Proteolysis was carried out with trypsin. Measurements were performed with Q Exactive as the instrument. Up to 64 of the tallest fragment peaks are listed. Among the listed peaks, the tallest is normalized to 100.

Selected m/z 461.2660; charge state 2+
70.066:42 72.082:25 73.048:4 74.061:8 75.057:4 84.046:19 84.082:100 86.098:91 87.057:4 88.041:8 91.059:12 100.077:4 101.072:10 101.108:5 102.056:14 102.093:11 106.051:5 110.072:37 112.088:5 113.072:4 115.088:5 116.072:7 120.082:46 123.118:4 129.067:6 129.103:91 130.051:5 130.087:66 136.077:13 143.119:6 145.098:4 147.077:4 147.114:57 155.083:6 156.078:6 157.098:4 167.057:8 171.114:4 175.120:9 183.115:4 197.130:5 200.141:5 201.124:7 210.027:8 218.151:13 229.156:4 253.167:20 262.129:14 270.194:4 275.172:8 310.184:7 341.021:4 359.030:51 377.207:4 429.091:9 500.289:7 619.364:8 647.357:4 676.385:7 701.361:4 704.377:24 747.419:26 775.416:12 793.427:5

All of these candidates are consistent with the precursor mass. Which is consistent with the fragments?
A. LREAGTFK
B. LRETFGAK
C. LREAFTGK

Selected: B, LRETFGAK. Per candidate, the matched b and y ions number 3 for A, 8 for B and 3 for C.

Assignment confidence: high, 99%
Ions assigned:
74.061 → imm. T
84.046 → imm. E-H2O
84.082 → imm. K-NH3
86.098 → imm. L/I
101.108 → imm. K
102.056 → imm. E
112.088 → imm. R-NH3
120.082 → imm. F
129.103 → y1-H2O
130.087 → y1-NH3
147.114 → y1
200.141 → y2-H2O
201.124 → y2-NH3
218.151 → y2
253.167 → b2-NH3
270.194 → b2
275.172 → y3
500.289 → b4
619.364 → a5
647.357 → b5
676.385 → a6
704.377 → b6
747.419 → a7
775.416 → b7